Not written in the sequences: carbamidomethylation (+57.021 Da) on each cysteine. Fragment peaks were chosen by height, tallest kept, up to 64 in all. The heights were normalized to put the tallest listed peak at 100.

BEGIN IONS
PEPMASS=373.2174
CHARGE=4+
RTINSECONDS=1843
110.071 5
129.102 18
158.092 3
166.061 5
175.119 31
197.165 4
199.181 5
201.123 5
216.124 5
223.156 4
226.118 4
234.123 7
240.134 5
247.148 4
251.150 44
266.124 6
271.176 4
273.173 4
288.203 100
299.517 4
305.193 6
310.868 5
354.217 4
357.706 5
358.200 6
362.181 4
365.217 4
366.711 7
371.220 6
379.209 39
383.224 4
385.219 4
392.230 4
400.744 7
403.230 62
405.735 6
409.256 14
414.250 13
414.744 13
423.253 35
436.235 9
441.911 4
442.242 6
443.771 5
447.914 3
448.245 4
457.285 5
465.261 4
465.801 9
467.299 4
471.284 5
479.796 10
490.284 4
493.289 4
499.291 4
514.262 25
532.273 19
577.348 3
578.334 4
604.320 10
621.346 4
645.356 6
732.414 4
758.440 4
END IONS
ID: LHQPQKLLEDLR
Est. probability: 99%
Other possibilities: none
Mods: none
Formula: C66H112N20O19
Calculated mass: 1488.8413 Da
Precursor error: -0.5 ppm
Explained intensity: 73%
Measured neutral mass: 1488.840 Da
Order not shown by the fragments: L1-H2, P4-Q5
Fragment annotation:
- H immonium, 110.07
- y_1-NH3, 158.09
- y_1, 175.12
- a_2, 223.16
- QP internal, 226.12
- b_2, 251.15
- HQ internal, 266.12
- y_2-NH3, 271.18
- y_2, 288.20
- b_6-H2O++, 357.71
- b_6-NH3++, 358.20
- b_3-NH3, 362.18
- b_6++, 366.71
- y_9+++, 371.22
- b_3, 379.21
- y_3-H2O, 385.22
- y_3, 403.23
- b_7-H2O++, 414.25
- b_7-NH3++, 414.74
- b_7++, 423.25
- y_7++, 443.77
- PQKL internal, 467.30
- b_8-NH3++, 471.28
- b_8++, 479.80
- y_8-NH3++, 499.29
- y_4-H2O, 514.26
- y_4, 532.27
- b_5, 604.32
- y_5, 645.36
- b_6, 732.41
- y_6, 758.44

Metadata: The sample: run type: standard. Fragmented by HCD. These are synthetic peptides, not a digest.